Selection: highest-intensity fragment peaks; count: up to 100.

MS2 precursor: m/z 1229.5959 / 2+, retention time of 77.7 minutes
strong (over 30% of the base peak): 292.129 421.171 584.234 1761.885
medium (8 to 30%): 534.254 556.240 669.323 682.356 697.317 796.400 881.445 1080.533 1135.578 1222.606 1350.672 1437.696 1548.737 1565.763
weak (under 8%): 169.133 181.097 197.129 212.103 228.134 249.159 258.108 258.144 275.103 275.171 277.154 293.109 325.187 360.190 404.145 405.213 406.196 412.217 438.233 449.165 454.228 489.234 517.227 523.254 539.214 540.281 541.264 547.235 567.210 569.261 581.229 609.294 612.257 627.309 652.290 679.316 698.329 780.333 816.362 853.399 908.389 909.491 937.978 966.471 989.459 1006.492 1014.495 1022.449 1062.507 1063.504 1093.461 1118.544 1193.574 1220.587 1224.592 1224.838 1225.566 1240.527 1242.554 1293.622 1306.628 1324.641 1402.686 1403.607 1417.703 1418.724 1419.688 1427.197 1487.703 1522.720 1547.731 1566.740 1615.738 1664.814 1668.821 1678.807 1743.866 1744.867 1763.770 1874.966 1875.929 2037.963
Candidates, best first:
* YQEYIPVQSGASPELNPFYQK - 99%
Formula: C114H164N26O35
Calculated monoisotopic mass: 2457.1852 Da
Mass error: -3.3 ppm
Intensity explained: 72%
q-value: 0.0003
Source protein: ATP-dependent RNA helicase DHX29 (Dhx29, Q6PGC1)
Position in protein: 807-827
Precursor neutral mass: 2457.177 Da
Fragment assignments: 169.133 internal PV-CO, 197.129 internal PV, 212.103 internal NP, 228.134 internal VQ, 249.159 internal YI-CO, 258.108 internal QE, 258.144 y2-NH3, 275.103 b2-NH3, 275.171 y2, 277.154 internal YI, 292.129 b2, 325.187 internal PVQ, 404.145 b3-NH3, 406.196 internal EYI, 412.217 internal PVQS, 421.171 b3, 438.233 y3, 454.228 internal PELN, 534.254 internal QEYI, 540.281 internal PVQSGA, 556.240 a4, 567.210 b4-NH3, 584.234 b4, 669.323 a5, 679.316 b5-H2O, 682.356 y5, 697.317 b5, 796.400 y6, 881.445 y16^2, 909.491 y7, 937.978 y17^2, 1118.544 y9-NH3, 1135.578 y9, 1220.587 p-H2O^2, 1222.606 y10, 1350.672 y12, 1419.688 y13-H2O, 1437.696 y13, 1547.731 y14-H2O, 1548.737 y14-NH3, 1565.763 y14, 1664.814 y15, 1743.866 y16-H2O, 1744.867 y16-NH3, 1761.885 y16, 1874.966 y17

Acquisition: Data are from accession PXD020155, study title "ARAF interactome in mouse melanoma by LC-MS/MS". The sample material stems from Mus musculus. Sample conditions: strain: NRAS-mutated mouse melanoma cells; material: cultured melanoma cells; medium: HAM F-12 with 10% fetal bovine serum; extract: anti-ARAF immunoprecipitation, on-bead tryptic digest. The peptides come from proteins digested with trypsin. Instrument: Q Exactive HF-X (fragmentation by HCD).